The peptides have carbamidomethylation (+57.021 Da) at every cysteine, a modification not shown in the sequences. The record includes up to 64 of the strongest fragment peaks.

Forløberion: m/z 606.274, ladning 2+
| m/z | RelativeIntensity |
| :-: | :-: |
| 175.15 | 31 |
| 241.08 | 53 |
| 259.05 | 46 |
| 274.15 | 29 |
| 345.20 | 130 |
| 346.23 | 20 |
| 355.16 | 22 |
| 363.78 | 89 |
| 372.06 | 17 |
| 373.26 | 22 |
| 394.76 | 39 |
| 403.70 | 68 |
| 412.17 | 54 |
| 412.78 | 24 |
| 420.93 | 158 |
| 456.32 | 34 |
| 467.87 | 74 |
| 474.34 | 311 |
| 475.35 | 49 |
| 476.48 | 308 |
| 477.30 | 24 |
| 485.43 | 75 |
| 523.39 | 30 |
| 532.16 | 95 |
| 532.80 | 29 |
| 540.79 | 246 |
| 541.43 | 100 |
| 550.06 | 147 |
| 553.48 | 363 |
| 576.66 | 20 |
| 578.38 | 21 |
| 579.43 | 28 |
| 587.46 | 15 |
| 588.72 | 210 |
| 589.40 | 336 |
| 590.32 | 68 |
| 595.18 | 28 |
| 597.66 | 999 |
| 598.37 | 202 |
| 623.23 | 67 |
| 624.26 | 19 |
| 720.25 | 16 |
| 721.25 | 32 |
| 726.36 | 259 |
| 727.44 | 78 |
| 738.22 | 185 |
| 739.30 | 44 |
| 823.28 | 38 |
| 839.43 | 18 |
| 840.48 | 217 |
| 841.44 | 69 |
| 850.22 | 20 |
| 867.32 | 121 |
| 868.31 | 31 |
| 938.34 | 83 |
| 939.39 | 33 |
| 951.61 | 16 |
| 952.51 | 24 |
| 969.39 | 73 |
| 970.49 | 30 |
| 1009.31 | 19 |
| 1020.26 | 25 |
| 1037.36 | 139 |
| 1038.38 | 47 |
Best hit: [Acetyl]-AEENHDEAVR, 99%
Formula: C48H74N16O21
Monoisotopic mass: 1210.5214 Da
Matched intensity: 72%
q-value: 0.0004
Taxon: Schizosaccharomyces pombe
Observed mass: 1210.533 Da
Residues the ladder does not order: none
Interpreted peaks: 175.15 [y1] | 274.15 [y2] | 345.20 [y3] | 474.34 [y4] | 589.40 [y5] | 726.36 [y6] | 363.78 [y6^2+] | 840.48 [y7] | 420.93 [y7^2+] | 969.39 [y8] | 550.06 [y9^2+] | 623.23 [b5] | 738.22 [b6] | 867.32 [b7] | 938.34 [b8] | 1037.36 [b9] | 456.32 [y4-H2O] | 823.28 [y7-NH3] | 952.51 [y8-NH3] | 476.48 [y8-H2O^2+] | 540.79 [y9-H2O^2+] | 720.25 [b6-H2O] | 721.25 [b6-NH3] | 850.22 [b7-NH3] | 597.66 [precursor-H2O^2+] | 475.35 [y4 iso1] | 590.32 [y5 iso1] | 624.26 [b5 iso1] | 727.44 [y6 iso1] | 739.30 [b6 iso1] | 841.44 [y7 iso1] | 868.31 [b7 iso1] | 939.39 [b8 iso1] | 970.49 [y8 iso1] | 1038.38 [b9 iso1]

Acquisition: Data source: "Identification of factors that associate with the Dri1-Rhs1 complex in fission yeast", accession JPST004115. Organism(s): Schizosaccharomyces pombe. The study identifies fission yeast proteins that co-purify with the Dri1-Rhs1 complex, linked to ribosome biogenesis. Affinity purifications of the complex are compared with mock purifications in four replicates each, analysed by LC-MS. Recorded for this sample: treatment: Dri1-Rhs1 complex pull-down. The protease here was trypsin. The experiment used LTQ Orbitrap as its mass spectrometer. Fragment m/z values are accurate only to about 0.5.